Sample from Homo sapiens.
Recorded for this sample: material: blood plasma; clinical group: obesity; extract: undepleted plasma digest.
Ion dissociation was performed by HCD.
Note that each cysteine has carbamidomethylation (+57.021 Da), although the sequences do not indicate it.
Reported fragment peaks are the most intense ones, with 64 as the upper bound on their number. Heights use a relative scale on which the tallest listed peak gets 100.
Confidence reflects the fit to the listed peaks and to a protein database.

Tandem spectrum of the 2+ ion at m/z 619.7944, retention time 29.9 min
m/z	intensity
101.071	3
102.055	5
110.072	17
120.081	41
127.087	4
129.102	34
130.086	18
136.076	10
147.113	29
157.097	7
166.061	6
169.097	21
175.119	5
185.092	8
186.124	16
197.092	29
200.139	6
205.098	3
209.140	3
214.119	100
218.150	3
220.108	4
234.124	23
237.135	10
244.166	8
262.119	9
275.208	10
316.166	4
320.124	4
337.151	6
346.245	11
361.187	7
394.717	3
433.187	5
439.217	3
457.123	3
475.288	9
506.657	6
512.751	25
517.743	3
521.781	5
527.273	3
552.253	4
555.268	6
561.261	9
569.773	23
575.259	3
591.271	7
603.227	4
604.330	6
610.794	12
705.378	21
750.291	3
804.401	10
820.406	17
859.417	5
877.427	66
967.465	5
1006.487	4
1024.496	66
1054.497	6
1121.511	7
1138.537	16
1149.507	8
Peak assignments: immonium E at 102.055, immonium F at 120.081, y1-H2O at 129.102, y1-NH3 at 130.086, y1 at 147.113, a2 at 186.124, b2-NH3 at 197.092, internal AK at 200.139, internal FG at 205.098, b2 at 214.119, internal NF-CO at 234.124, internal NF at 262.119, y2 at 275.208, internal FGD at 320.124, y3 at 346.245, b3 at 361.187, y8^2+ at 439.217, y4 at 475.288, y9^2+ at 512.751, y10-NH3^2+ at 561.261, y10^2+ at 569.773, y5 at 604.330, p-NH3^2+ at 610.794, y6 at 705.378, y7 at 820.406, y8-H2O at 859.417, y8 at 877.427, y9-H2O at 1006.487, y9 at 1024.496, y10-NH3 at 1121.511, y10 at 1138.537
Peptide: VNFGDTEEAKK isolated at M+1 (90%)
Molecular formula: C53H84N14O20; Bond coverage: 10 of 10; Measured neutral mass: 1237.574 Da (M+1 peak); Order taken from the database: none